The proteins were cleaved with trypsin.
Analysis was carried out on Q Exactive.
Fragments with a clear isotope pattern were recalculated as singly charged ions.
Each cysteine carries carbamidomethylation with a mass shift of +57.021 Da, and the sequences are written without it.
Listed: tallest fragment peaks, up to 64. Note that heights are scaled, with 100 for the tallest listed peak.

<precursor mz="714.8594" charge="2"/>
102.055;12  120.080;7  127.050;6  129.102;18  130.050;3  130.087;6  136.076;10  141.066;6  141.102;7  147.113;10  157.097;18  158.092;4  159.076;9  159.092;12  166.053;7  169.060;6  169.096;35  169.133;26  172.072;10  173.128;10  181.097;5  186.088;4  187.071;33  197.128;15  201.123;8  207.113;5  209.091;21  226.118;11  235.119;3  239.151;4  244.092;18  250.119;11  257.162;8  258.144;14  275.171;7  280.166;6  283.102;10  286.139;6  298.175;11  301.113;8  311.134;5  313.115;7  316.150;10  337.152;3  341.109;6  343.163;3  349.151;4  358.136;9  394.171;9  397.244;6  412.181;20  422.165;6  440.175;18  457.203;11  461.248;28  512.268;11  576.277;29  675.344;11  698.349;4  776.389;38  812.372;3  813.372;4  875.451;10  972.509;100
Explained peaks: 147.11 (y1+), 275.17 (y2+), 461.25 (y3+), 576.28 (y4+), 675.34 (y5+), 776.39 (y6+), 875.45 (y7+), 972.51 (y8+), 157.10 (b2+), 286.14 (b3+), 343.16 (b4+), 457.20 (b5+), 130.09 (y1-NH3+), 257.16 (y2-H2O+), 440.18 (b5-NH3+), 129.10 (a2+), 258.14 (a3+), 159.08 (internal GE-CO), 169.06 (internal GE-H2O), 169.13 (internal PV-CO), 172.07 (internal GN), 173.13 (internal VT-CO), 187.07 (internal GE), 197.13 (internal PV), 201.12 (internal VT), 244.09 (internal GEG), 280.17 (internal PVT-H2O), 283.10 (internal EGN-H2O), 298.18 (internal PVT), 301.11 (internal EGN), 316.15 (internal TVD), 358.14 (internal GEGN), 397.24 (internal PVTV), 512.27 (internal PVTVD), 698.35 (internal PVTVDW), 102.06 (imm(E)), 159.09 (imm(W))
Peptide call: VGEGNPVTVDWQK
How sure: high, 99%
Other possibilities: none
Molecular formula: C63H97N17O21 | Calculated monoisotopic mass: 1427.7045 Da | Share of listed intensity explained: 72% | Bond coverage: 11 of 12 | Measured neutral mass: 1427.704 Da | Stretches of unproven order: V1-G2